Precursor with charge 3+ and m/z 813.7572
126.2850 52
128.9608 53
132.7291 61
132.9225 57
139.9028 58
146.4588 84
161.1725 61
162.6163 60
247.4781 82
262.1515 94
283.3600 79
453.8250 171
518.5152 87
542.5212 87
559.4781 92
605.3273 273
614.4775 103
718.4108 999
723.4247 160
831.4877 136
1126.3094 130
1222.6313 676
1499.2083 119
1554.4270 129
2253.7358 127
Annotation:
* 262.1515 = y2
* 605.3273 = y5
* 718.4108 = y6
* 831.4877 = y7
* 1222.6313 = y10
ID: GNIFFVNTNPLFDEIIELTSR
Estimated confidence: highly likely, 90%
Mods: none; Elemental formula: C112H171N27O34; Calculated monoisotopic mass: 2438.2482 Da; Precursor error: +0.7 ppm; Cleavages seen: 5 of 20; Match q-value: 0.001; Protein match: Small ribosomal subunit protein uS2m (RPS2, Q9GCB9); Taxon: Arabidopsis thaliana; Stretches of unproven order: G1-L11, F12-E14, E17-T19, S20-R21

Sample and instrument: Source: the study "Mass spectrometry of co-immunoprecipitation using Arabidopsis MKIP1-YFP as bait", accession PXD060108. The sample material stems from Arabidopsis thaliana. Sample conditions: strain: Col-0; extract: anti-YFP co-immunoprecipitate. Digestion: trypsin. Data were collected on Q Exactive. Where isotope peaks gave a fragment's charge, it was converted to its singly charged m/z.